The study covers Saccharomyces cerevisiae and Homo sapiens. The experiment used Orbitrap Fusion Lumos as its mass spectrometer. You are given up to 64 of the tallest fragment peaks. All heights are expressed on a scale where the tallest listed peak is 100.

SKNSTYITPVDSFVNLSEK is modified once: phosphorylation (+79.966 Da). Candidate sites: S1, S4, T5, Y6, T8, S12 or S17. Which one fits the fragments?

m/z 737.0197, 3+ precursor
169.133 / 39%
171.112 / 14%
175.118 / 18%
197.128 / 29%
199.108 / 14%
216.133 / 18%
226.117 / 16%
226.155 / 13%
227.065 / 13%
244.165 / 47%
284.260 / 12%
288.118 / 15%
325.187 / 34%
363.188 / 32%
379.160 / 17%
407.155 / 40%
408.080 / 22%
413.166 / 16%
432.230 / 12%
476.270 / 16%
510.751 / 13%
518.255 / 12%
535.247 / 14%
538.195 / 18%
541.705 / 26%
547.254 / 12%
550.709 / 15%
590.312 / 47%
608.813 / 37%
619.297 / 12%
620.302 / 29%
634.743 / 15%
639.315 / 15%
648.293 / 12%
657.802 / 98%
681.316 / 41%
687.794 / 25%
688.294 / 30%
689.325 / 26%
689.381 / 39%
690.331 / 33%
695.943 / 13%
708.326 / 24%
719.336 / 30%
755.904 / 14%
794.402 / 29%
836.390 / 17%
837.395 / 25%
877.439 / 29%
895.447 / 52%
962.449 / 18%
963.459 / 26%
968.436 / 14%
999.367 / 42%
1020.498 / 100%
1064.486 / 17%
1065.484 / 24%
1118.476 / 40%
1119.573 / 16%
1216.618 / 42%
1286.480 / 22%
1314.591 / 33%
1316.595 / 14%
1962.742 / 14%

Localized to S12: SKNSTYITPVDS(+79.97)FVNLSEK. Fits S12, not T8: y11(2+) at 657.802, b8 at 895.447 and y9 at 1118.476. The fragment evidence, y3 at 363.188, y5 at 590.312 and y6 at 689.381, agrees with S12 but not with S17. ion(s): y11(2+) at 657.802, b6 at 681.316 and b8 at 895.447 | fits: S12 | does not fit: Y6.

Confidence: very strong
What each peak is:
169.133 → internal-PV-CO
197.128 → internal-PV
199.108 → b2-NH3
216.133 → b2
363.188 → y3
476.270 → y4
510.751 → y9-H3PO4(2+)
518.255 → b5
590.312 → y5
608.813 → y11-H3PO4(2+)
657.802 → y11(2+)
681.316 → b6
689.381 → y6
708.326 → y12(2+)
794.402 → b7
837.395 → y14-H2O(2+)
877.439 → b8-H2O
895.447 → b8
1020.498 → y9-H3PO4
1118.476 → y9
1119.573 → y10-H3PO4
1216.618 → y11-H3PO4
1314.591 → y11